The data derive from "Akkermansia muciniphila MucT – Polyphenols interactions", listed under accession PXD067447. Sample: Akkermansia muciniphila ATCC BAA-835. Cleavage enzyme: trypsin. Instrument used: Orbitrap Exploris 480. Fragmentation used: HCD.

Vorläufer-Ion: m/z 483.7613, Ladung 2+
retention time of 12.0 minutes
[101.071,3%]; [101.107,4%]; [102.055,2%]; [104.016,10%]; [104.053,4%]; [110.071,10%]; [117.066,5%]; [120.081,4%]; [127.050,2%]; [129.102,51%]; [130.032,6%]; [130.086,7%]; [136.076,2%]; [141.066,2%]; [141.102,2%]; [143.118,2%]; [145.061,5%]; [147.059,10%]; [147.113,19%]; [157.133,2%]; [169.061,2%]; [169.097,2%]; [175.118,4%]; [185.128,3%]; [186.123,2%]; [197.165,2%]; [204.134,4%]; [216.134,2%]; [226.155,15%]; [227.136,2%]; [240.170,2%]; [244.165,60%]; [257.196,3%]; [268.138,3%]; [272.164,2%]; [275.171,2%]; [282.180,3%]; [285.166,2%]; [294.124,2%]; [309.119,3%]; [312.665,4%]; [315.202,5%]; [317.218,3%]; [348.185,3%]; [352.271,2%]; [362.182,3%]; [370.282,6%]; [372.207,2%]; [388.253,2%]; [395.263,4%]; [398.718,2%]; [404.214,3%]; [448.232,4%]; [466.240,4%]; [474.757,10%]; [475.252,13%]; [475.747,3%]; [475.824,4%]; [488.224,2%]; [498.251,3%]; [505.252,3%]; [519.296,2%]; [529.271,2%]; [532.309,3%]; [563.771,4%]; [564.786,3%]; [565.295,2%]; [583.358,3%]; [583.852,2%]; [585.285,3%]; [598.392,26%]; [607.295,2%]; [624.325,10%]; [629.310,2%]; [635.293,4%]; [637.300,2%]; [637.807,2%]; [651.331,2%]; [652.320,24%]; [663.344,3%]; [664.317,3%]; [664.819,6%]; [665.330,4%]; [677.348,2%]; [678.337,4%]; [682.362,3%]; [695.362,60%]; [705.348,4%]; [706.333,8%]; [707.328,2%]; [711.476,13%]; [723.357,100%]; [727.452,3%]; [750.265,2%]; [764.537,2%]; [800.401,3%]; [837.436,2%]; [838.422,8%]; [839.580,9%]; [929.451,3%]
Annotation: 147.113: y1, 244.165: y2, 315.202: y3, 519.296: y5, 682.362: y6, 285.166: b2, 448.232: b3, 505.252: b4, 652.320: b5, 723.357: b6, 362.182: b6^2, 129.102: y1-18, 130.086: y1-17, 226.155: y2-18, 227.136: y2-17, 665.330: y6-17, 268.138: b2-17, 488.224: b4-17, 635.293: b5-17, 705.348: b6-18, 706.333: b6-17, 101.071: a1, 624.325: a5, 695.362: a6, 474.757: precursor-18^2, 475.252: precursor-17^2, 141.102: internal AP-28, 169.097: internal AP, 101.107: immonium K, 120.081: immonium F, 136.076: immonium Y
Rank 1: QRYGFAPK
Chance of being right: 0.99
Could also be: none
PTMs: none
Share of listed intensity explained: 63%
Bonds covered: 6 of 7
Order taken from the database: Q1-R2
Likely co-fragmented peptide: KKIPLALGK, 2+, precursor 484.34. Ions: 204.134: y2, 257.196: b2, 317.218: y3, 370.282: b3, 388.253: y4, 598.392: y6, 711.476: y7, 764.537: b7